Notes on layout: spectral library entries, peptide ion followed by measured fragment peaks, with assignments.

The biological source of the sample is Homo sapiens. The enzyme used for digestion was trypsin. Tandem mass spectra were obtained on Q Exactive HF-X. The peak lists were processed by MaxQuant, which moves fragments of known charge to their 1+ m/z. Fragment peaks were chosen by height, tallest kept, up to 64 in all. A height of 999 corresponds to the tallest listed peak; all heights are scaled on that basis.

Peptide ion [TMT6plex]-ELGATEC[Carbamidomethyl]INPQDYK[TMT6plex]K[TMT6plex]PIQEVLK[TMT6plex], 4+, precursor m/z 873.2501
peak 110.071 / 62, peak 120.081 / 48, peak 133.043 / 41 "immonium C(cam)", peak 175.119 / 29, peak 183.149 / 29, peak 211.144 / 26, peak 230.170 / 259 "whole tag", peak 308.197 / 48,
peak 359.213 / 60 "b1", peak 376.275 / 76 "y1", peak 421.281 / 40, peak 472.297 / 32 "b2", peak 489.359 / 45 "y2", peak 588.428 / 35 "y3", peak 600.355 / 50 "b4", peak 683.393 / 31 "b5-H2O",
peak 701.402 / 46 "b5", peak 771.397 / 40, peak 800.463 / 68, peak 830.445 / 92 "b6", peak 845.529 / 30 "y5", peak 868.452 / 29, peak 894.500 / 60, peak 899.467 / 29,
peak 967.124 / 27 "y10 2+", peak 981.537 / 42, peak 990.475 / 90 "b7", peak 1055.666 / 88 "y7", peak 1090.599 / 33, peak 1103.562 / 28 "b8", peak 1118.595 / 42, peak 1175.615 / 85,
peak 1191.631 / 26, peak 1217.600 / 81 "b9", peak 1246.653 / 135, peak 1304.714 / 38, peak 1317.689 / 253, peak 1377.790 / 51, peak 1388.727 / 362, peak 1412.922 / 31 "y8",
peak 1456.850 / 353, peak 1487.796 / 265, peak 1778.126 / 50, peak 1829.962 / 28, peak 1933.243 / 165 "y10", peak 1959.010 / 29, peak 2048.270 / 59 "y11", peak 2060.145 / 37,
peak 2118.266 / 43, peak 2270.286 / 37, peak 2273.385 / 382 "y13", peak 2387.427 / 100 "y14", peak 2435.319 / 84 "b15", peak 2544.431 / 41, peak 2662.555 / 33, peak 2690.553 / 29,
peak 2902.553 / 28 "b19", peak 3178.726 / 62, peak 3209.771 / 27, peak 3260.813 / 27, peak 3316.832 / 74, peak 3334.857 / 397, peak 3472.955 / 185, peak 3489.979 / 999 "precursor"
Match probability: 0.99